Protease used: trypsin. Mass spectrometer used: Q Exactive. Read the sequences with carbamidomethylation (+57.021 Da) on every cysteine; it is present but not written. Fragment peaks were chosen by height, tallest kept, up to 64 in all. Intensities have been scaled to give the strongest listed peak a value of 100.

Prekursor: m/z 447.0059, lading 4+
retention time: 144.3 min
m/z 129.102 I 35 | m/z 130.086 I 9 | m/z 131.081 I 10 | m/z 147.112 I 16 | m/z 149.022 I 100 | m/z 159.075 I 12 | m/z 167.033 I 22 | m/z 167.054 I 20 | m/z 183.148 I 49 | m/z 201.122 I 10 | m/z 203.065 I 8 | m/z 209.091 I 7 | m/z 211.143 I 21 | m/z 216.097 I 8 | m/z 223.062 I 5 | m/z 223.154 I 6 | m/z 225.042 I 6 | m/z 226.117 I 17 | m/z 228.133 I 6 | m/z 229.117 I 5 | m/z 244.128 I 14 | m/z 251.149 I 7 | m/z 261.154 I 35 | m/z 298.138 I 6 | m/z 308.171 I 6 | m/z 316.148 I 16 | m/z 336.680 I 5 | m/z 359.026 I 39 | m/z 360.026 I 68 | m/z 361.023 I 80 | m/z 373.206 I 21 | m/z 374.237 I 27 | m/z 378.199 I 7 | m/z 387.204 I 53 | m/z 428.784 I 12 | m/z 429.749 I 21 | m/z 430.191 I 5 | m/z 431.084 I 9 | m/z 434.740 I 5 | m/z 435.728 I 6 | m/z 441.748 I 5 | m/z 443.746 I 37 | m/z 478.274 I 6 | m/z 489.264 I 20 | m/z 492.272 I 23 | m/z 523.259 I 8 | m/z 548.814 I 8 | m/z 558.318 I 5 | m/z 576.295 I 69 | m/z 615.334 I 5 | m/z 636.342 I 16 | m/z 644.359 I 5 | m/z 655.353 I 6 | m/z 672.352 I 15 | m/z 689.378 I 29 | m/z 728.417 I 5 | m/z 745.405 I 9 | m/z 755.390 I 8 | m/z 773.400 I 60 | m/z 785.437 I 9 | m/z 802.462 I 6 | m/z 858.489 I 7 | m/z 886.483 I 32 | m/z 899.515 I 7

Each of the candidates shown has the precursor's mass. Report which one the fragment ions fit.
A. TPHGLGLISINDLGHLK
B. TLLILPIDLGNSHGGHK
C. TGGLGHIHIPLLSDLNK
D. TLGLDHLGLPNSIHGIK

(C)

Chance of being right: 99%
Peaks accounted for:
147.11 → y1
261.15 → y2
131.08 → y2 2+
374.24 → y3
489.26 → y4
576.30 → y5
689.38 → y6
802.46 → y7
899.52 → y8
159.08 → b2
216.10 → b3
523.26 → b6
636.34 → b7
773.40 → b8
387.20 → b8 2+
886.48 → b9
443.75 → b9 2+
492.27 → b10 2+
548.81 → b11 2+
129.10 → y1-H2O
130.09 → y1-NH3
244.13 → y2-NH3
672.35 → y6-NH3
336.68 → y6-NH3 2+
785.44 → y7-NH3
441.75 → y8-NH3 2+
755.39 → b8-H2O
378.20 → b8-H2O 2+
434.74 → b9-H2O 2+
745.41 → a8
858.49 → a9
183.15 → int IP-CO
201.12 → int LS
203.07 → int SD
211.14 → int IP
223.15 → int HI-CO
228.13 → int LN
229.12 → int DL
251.15 → int HI
298.14 → int LSD-H2O
308.17 → int LGH
316.15 → int LSD
430.19 → int SDLN